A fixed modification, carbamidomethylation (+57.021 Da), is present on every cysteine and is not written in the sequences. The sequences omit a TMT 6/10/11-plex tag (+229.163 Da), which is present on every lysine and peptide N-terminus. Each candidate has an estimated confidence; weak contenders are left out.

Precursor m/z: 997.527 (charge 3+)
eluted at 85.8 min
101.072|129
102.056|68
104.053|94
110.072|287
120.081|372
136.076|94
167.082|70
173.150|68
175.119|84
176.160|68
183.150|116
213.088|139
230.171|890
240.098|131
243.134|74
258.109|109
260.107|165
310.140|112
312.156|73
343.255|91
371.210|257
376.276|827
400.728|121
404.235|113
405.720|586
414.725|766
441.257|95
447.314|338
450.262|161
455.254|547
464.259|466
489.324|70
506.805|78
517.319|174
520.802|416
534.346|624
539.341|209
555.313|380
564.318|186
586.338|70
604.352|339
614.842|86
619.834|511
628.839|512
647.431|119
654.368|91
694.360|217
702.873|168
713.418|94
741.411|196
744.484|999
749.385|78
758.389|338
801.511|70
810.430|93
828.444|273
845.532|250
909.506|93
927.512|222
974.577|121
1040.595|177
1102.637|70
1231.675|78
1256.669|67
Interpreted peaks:
ion	m/z
imm. Q	101.072
imm. E	102.056
imm. M	104.053
imm. H	110.072
tag ion	230.171
int. EQ-H2O	240.098
int. IE	243.134
int. EQ	258.109
int. MQ	260.107
b5++	371.210
y1	376.276
b2	404.235
b6-H2O++	405.720
b6++	414.725
y2	447.314
b7-H2O++	455.254
b7++	464.259
a3	489.324
b3	517.319
b8++	520.802
y3	534.346
b9-H2O++	555.313
b9++	564.318
b4-H2O	586.338
b4	604.352
b10-H2O++	619.834
b10++	628.839
y4	647.431
b11++	694.360
a5	713.418
b5	741.411
y5	744.484
b12-H2O++	749.385
b12++	758.389
b6-H2O	810.430
b6	828.444
y6	845.532
b7-H2O	909.506
b7	927.512
y7	974.577
b8	1040.595
y8	1102.637
y9	1231.675
b10	1256.669
Match: SSISHSVLSEMQMIEQETPLSAK
Probability correct: 99%
Modifications: only the fixed ones
Elemental formula: C122[13C]8H218N30[15N]2O43S2
Matched intensity: 84%
Precursor neutral mass: 2989.559 Da
Order taken from the database: S1-S2, M13-I14

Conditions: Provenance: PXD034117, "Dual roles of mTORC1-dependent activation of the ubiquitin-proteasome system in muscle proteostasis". The sample was taken from Mus musculus. Sample details: material: skeletal muscle. The protease here was trypsin. Measurements were performed with Q Exactive HF as the instrument.